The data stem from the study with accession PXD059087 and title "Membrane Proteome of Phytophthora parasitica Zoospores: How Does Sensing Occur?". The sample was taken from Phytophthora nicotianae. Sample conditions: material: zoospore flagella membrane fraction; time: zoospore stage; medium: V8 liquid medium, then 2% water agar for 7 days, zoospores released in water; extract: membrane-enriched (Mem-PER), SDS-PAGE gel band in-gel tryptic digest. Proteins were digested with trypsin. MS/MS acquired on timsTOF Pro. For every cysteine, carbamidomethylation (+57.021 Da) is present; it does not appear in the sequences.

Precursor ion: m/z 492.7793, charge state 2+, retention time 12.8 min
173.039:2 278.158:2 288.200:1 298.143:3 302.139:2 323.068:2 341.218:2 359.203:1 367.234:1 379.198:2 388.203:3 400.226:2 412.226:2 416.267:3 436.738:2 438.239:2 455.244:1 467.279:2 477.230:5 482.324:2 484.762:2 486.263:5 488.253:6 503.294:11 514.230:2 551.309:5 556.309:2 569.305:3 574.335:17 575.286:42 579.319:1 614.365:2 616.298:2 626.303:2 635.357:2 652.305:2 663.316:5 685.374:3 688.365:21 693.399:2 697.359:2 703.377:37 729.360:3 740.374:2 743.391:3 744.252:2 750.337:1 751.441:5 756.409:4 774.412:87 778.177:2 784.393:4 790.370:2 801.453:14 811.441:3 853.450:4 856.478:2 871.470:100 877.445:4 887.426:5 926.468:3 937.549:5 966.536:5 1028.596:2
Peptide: LPAEASGAIR
How sure: 99%
Modifications: none
Precursor mass error: +4.1 ppm
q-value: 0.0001
Fragment annotation:
288.200  y(2)
298.143  int. PAE
379.198  y(8)-NH3²⁺
416.267  y(4)
486.263  y(5)-NH3
503.294  y(5)
569.305  b(6)
574.335  y(6)
626.303  b(7)
685.374  y(7)-H2O
697.359  b(8)
703.377  y(7)
756.409  y(8)-H2O
774.412  y(8)
853.450  y(9)-H2O
871.470  y(9)